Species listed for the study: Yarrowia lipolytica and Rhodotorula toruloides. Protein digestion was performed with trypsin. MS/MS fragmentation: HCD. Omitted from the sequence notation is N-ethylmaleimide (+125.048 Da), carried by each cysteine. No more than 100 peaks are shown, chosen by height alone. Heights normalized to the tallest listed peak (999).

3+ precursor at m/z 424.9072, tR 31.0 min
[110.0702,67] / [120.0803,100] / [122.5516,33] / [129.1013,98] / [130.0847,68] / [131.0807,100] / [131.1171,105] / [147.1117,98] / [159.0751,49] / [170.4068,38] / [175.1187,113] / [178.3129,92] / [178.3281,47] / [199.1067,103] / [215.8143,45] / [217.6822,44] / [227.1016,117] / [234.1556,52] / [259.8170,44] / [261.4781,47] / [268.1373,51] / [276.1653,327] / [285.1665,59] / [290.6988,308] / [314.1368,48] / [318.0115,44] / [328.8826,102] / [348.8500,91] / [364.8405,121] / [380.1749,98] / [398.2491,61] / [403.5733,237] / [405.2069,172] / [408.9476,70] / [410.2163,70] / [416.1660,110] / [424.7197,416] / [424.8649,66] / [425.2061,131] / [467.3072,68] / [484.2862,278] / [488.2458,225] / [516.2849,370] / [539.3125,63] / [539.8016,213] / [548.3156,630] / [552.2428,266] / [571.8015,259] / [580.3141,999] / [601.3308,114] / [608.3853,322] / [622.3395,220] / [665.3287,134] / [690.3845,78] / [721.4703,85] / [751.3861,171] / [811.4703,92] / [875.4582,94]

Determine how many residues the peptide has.
10 residues long.

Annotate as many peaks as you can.
y_1	175.1187
y_2	276.1653
b_3	398.2491
precursor-CH4SO 3+	403.5733
y_3	405.2069
y_8-CH4SO 2+	484.2862
y_4-CH4SO	488.2458
y_8 2+	516.2849
y_9-CH4SO 2+	548.3156
y_4	552.2428
y_9-NH3 2+	571.8015
y_9 2+	580.3141
y_5-CH4SO	601.3308
b_5	608.3853
y_5	665.3287
b_6	721.4703
y_7	875.4582

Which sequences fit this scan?
1. LQRPILM(ox)ETR (high, 99%)

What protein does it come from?
Prohibitin (Rt10032_c11g4493, A0A511KKS8, Rhodotorula toruloides), residues 59 to 68 (shared; other genes: 2).

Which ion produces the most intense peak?
m/z 580.3141 corresponds to y_9 2+, i.e. the last 9 residues (QRPILMETR), charge 2+.